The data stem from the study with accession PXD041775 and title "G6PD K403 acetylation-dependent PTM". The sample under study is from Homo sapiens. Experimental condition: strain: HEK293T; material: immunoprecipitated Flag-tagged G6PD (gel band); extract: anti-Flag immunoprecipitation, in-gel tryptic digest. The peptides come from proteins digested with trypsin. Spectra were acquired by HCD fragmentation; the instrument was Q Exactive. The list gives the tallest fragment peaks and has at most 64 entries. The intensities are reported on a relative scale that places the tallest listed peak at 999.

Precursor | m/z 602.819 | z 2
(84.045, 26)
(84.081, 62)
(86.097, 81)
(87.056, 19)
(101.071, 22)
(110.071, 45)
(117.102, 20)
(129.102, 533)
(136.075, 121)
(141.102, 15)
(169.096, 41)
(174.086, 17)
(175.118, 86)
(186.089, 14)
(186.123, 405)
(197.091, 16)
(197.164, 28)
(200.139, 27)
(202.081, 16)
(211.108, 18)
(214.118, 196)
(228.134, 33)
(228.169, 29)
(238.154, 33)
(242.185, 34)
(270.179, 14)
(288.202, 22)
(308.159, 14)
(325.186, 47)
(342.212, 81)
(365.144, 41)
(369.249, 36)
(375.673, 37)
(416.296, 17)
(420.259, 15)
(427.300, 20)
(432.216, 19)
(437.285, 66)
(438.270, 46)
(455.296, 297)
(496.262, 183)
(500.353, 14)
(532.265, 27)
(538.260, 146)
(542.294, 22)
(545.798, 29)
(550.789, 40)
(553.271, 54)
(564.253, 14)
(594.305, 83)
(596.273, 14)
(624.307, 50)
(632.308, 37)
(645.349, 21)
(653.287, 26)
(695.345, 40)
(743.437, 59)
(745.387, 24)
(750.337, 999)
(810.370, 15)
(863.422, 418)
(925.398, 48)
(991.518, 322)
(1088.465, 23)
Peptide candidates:
#1 NVKLPDAYER, probability 99%
Cleavages seen: 7 of 9
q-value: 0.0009
Source protein: Glucose-6-phosphate 1-dehydrogenase (G6PD, P11413)
Protein positions: 430-439
Species: Homo sapiens
Precursor neutral mass: 1203.623 Da
Peak assignments: y1 at 175.12; y4 at 538.26; y5 at 653.29; y6 at 750.34; y6²⁺ at 375.67; y7 at 863.42; y7²⁺ at 432.22; y8 at 991.52; y8²⁺ at 496.26; y9²⁺ at 545.80; b2 at 214.12; b3 at 342.21; b4 at 455.30; b2-NH3 at 197.09; b3-NH3 at 325.19; b4-H2O at 437.29; b4-NH3 at 438.27; a1 at 87.06; a2 at 186.12; a4 at 427.30; precursor-NH3²⁺ at 594.31; internal VK at 228.17; internal KL at 242.19; E-H2O immonium at 84.05; K-NH3 immonium at 84.08; L/I immonium at 86.10; Y immonium at 136.08
Apparently also in the isolation window: NSYVAGQYDDAASYQR, charge 3, m/z 603.27; its peaks: b2 at 202.08; b3 at 365.14; y4 at 553.27; y5 at 624.31; y6 at 695.35; y7 at 810.37; y8 at 925.40; y9 at 1088.47